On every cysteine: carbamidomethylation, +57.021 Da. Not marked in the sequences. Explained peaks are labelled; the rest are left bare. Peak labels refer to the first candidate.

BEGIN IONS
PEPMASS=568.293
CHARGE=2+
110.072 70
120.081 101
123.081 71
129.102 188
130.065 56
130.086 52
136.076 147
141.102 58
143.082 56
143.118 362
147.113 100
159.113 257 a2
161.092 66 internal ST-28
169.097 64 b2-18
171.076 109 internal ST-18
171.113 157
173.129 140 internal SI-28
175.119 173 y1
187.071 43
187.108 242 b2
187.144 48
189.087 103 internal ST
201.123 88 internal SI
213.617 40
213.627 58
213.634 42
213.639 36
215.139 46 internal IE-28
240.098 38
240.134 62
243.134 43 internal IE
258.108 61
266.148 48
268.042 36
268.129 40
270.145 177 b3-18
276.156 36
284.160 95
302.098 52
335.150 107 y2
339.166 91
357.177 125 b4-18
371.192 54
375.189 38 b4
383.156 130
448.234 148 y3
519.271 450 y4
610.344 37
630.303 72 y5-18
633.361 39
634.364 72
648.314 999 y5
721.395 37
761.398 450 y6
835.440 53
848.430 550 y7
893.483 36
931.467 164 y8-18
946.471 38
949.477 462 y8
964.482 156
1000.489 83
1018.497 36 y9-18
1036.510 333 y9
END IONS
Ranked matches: {"VSTSIEALCR": "secure, 99%"}
Elemental formula: C46H82N14O17S
Calculated monoisotopic mass: 1134.5703 Da
Share of listed intensity explained: 65%
Backbone bonds with an ion: 9 of 9
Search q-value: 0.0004
Measured neutral mass: 1134.571 Da
Residues whose order the peaks leave open: none

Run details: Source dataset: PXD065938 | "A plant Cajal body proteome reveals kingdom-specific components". Taxonomy: Nicotiana benthamiana. Conditions of this sample: material: leaf; extract: streptavidin-enriched biotinylated proteins; treatment: biotin labelling; method: Q Exactive HF, top7; pooled peak list. Digestion enzyme: trypsin. Fragments with a clear isotope pattern were recalculated as singly charged ions.